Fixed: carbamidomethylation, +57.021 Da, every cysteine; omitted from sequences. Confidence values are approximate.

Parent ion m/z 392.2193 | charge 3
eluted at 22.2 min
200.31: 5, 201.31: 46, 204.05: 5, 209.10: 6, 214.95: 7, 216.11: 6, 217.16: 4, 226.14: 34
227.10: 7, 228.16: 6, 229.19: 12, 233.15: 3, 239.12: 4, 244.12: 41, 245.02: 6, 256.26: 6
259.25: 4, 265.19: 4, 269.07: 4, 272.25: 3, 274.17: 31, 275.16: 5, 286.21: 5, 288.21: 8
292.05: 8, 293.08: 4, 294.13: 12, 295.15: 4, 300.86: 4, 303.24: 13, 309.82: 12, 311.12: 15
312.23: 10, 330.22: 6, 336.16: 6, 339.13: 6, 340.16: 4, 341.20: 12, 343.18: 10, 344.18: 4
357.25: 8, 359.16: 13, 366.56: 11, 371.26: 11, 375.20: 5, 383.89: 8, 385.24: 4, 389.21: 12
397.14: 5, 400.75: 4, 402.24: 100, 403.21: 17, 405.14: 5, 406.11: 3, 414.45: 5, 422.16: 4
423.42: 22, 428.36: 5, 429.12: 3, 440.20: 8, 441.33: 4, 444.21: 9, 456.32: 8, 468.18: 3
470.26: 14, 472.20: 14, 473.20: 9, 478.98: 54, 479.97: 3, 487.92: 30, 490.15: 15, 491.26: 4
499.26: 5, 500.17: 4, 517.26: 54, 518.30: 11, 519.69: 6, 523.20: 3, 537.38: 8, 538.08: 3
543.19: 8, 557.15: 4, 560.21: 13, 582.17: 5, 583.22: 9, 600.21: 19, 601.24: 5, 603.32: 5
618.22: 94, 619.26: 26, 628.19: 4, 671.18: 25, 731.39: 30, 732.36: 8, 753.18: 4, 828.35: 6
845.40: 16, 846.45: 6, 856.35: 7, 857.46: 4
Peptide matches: {"TVENITDVRK": "99%"}
Modifications: none; Theoretical neutral mass: 1173.6354 Da; Error: +0.6 ppm; Share of listed intensity explained: 38%; Backbone bonds with an ion: 8 of 9; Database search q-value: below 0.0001; Neutral mass: 1173.636 Da; Order not shown by the fragments: R9-K10
Fragment matches: y2+ +RK 303.24, y3+ +V 402.24, y4+ +D 517.26, y5+ +T 618.22, y5++ 309.82, y6+ +I 731.39, y7+ +N 845.40, y7++ 423.42, y8++ +E 487.92, y9++ +V 537.38, b4+ 444.21, b5+ +I 557.15, y4-H2O+ 499.26, y3+ iso1 403.21, y4+ iso1 518.30, y5+ iso1 619.26, y6+ iso1 732.36, y7+ iso1 846.45

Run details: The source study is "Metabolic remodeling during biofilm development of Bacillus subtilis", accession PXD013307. The material is from Bacillus subtilis subsp. subtilis NCIB 3610 = ATCC 6051 = DSM 10. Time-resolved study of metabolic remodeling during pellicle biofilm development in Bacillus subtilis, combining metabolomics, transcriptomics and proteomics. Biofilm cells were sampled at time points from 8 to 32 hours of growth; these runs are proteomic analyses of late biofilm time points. The proteins underwent trypsin digestion. Ions fragmented via HCD. Low-resolution MS/MS; allow 0.5 m/z on fragment masses.